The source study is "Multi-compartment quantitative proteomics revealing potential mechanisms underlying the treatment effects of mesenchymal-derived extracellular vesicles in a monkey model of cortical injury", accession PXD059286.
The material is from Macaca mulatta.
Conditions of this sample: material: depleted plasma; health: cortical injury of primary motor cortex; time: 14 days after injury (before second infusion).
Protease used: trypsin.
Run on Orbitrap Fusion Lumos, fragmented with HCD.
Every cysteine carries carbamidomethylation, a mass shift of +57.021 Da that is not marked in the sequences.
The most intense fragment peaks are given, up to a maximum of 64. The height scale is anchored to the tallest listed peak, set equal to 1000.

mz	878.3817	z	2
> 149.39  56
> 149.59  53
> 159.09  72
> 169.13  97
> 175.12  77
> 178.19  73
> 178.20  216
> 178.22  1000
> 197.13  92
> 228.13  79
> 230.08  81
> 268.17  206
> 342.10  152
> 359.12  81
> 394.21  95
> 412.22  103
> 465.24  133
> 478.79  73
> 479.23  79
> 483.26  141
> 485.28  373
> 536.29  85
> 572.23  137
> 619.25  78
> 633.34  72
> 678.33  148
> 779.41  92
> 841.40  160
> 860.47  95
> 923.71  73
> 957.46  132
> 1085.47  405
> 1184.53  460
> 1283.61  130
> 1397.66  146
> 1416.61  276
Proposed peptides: {"DNENVVN[Deamidated]EYSSDLEK": "95%"}
Chemical formula: C72H110N18O33
Precursor error: +0.3 ppm
Bonds covered: 7 of 14
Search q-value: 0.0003
Observed mass: 1754.749 Da
Residues the ladder does not order: D1-N2, N7-E8, S10-K15
Interpreted peaks: b(2) 230.08, b(3)-NH3 342.10, b(3) 359.12, b(5) 572.23, y(6) 678.33, y(7) 841.40, y(9) 1085.47, y(10) 1184.53, y(11) 1283.61, y(12) 1397.66